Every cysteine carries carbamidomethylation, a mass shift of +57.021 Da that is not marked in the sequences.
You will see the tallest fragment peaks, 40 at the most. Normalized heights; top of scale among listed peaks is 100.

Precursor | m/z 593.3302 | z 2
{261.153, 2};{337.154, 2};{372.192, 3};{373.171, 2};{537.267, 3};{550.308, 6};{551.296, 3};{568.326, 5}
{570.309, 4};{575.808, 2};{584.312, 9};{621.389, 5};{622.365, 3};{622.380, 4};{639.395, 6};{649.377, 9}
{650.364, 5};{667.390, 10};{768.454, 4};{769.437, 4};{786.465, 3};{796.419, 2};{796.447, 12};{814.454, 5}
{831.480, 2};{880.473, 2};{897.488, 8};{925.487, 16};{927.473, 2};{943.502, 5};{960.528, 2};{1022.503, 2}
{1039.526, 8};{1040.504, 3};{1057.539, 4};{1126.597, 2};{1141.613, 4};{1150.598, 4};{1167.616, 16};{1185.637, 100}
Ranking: none found

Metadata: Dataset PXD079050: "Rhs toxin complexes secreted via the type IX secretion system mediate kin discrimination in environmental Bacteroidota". The material is from Chryseobacterium nematophagum. The sample: material: culture supernatant (secreted proteins); genotype: wild type; time: overnight culture; extract: TCA precipitation. Digest: trypsin. Mass spectrometer used: timsTOF HT.